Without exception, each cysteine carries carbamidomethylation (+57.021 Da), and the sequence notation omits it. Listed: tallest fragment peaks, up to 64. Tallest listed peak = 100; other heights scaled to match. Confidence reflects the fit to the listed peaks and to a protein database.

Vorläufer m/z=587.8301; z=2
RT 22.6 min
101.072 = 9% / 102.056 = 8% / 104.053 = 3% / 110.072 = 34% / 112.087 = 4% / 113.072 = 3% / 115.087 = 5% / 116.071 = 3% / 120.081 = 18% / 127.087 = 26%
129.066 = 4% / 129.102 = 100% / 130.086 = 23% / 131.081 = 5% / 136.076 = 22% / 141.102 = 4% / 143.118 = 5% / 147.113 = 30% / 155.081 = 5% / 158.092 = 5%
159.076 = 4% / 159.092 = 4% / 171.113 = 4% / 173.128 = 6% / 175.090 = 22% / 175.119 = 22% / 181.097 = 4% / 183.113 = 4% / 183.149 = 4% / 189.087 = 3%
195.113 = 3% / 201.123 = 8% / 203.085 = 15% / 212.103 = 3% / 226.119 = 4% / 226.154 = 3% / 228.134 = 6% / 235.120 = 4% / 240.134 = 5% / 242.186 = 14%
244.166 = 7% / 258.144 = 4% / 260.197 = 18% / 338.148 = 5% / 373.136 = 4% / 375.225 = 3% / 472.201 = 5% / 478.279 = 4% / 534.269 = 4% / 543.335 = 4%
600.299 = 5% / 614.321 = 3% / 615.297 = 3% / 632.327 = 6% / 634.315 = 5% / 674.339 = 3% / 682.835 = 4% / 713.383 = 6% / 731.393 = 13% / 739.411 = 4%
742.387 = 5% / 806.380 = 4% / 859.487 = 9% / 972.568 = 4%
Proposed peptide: AMLKVQEDIK (99%)
PTMs: none
Theoretical neutral mass: 1173.6427 Da
Precursor mass error: +2.5 ppm
From protein: Nucleoporin p58/p45 (NUP58, Q9BVL2)
Location: 279-288
Neutral mass: 1173.646 Da
Explained peaks: y1 at 147.113 | y2 at 260.197 | y3 at 375.225 | y5 at 632.327 | y6 at 731.393 | y7 at 859.487 | y8 at 972.568 | b2 at 203.085 | b5 at 543.335 | y1-H2O at 129.102 | y1-NH3 at 130.086 | y2-H2O at 242.186 | y5-NH3 at 615.297 | y6-H2O at 713.383 | y8-NH3^2+ at 478.279 | a2 at 175.090 | int(QED) at 373.136 | int(VQED) at 472.201 | Imm-Q at 101.072 | Imm-E at 102.056 | Imm-M at 104.053

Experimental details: The sample was taken from Homo sapiens. Sample conditions: material: peripheral blood mononuclear cells; treatment: inflammatory stimulation plus dexamethasone; extract: nuclear proteins; method: Q Exactive LC-MS/MS. Protease: trypsin. The technique used to fragment the peptides was HCD.